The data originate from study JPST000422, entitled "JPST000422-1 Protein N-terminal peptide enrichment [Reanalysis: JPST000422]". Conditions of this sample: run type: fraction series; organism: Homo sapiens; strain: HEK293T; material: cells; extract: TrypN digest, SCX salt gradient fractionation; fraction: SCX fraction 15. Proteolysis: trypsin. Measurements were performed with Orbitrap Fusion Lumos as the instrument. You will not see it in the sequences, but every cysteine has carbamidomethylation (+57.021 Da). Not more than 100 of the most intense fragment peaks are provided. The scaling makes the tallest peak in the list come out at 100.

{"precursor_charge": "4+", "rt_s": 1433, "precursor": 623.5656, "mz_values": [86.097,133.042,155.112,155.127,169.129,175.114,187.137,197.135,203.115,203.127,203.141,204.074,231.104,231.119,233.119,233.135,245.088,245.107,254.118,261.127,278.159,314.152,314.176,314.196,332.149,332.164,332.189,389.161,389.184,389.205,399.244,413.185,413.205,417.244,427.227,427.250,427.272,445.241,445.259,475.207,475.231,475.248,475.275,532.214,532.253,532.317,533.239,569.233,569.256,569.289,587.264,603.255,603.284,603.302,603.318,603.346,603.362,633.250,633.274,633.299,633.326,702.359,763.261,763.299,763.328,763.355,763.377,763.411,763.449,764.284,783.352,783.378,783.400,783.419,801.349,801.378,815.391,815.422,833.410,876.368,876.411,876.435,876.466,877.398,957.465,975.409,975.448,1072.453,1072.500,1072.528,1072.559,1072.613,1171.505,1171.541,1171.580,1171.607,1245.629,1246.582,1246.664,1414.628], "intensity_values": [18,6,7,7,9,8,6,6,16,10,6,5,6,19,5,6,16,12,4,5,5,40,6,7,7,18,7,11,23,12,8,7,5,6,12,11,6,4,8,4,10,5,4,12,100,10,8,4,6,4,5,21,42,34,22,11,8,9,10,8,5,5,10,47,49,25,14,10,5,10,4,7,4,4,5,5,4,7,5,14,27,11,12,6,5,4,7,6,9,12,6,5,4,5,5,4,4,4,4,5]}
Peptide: VMTIPYQPM(ox)PASSPVICAGGQDR
ID confidence: near certain, 99%
Could also be: nothing close
PTMs: oxidation on M9
Chemical formula: C106H171N29O34S3
Bonds covered: 14 of 22
Neutral mass: 2490.233 Da
Order not fixed by the main ion series: V1-M2, P5-Q7, P8-M9, P10-A11, G20-D22
Fragment matches: 86.097 = imm(L/I) | 133.042 = imm(C(cam)) | 175.114 = y(1) | 203.127 = a(2) | 231.119 = b(2) | 314.152 = b(3)-H2O | 332.164 = b(3) | 389.184 = internal-PYQ | 413.185 = internal-PM(ox)PA | 427.227 = b(4)-H2O | 445.241 = b(4) | 475.231 = y(4) | 475.248 = internal-TIPY | 532.253 = y(5) | 603.284 = y(6) | 633.274 = internal-PYQPM(ox) | 763.328 = y(7) | 815.422 = b(7)-H2O | 833.410 = b(7) | 876.411 = y(8) | 957.465 = y(9)-H2O | 975.448 = y(9) | 1072.528 = y(10) | 1245.629 = b(11) | 1246.582 = y(12) | 1414.628 = y(14)